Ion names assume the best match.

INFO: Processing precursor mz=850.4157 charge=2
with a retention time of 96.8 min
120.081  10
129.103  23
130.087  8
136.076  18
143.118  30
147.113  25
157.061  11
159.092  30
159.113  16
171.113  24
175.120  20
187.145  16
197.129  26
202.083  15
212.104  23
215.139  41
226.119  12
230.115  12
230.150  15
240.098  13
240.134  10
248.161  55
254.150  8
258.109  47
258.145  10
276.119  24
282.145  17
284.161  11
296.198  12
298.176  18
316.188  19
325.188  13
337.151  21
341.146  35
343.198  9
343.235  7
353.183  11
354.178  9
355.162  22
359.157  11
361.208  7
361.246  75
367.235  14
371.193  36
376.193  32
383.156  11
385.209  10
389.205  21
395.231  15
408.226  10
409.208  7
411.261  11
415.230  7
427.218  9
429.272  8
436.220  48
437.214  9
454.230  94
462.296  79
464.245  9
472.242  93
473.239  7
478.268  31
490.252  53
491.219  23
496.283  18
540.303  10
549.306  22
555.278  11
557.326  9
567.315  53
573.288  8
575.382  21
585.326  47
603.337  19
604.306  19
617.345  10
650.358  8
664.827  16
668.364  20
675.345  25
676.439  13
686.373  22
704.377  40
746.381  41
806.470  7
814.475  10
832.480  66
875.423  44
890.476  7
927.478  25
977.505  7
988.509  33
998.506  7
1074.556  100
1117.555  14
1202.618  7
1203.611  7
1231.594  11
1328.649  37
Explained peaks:
175.120 → y1
376.193 → y3
491.219 → y4
604.306 → y5
675.345 → y6
746.381 → y7
875.423 → y8
988.509 → y9
1117.555 → y10
1231.594 → y11
1328.649 → y12
664.827 → y12^2
171.113 → b2
258.145 → b3
240.134 → b3-H2O
354.178 → b4-H2O
355.162 → b4-NH3
143.118 → a2
230.150 → a3
Likeliest peptide: GLSNPNELQ(deam)AAIDSNR
Chance of being right: 0.99
Mods: deamidation on Q9 | Chemical formula: C69H114N22O28 | Theoretical neutral mass: 1698.8173 Da | Precursor error: -0.3 ppm | Explained intensity: 19% | Backbone bonds with an ion: 13 of 15 | Measured neutral mass: 1698.817 Da | Stretches of unproven order: G1-L2, S14-N15

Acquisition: For digestion, trypsin was used. Recorded with HCD fragmentation (instrument: Q Exactive HF).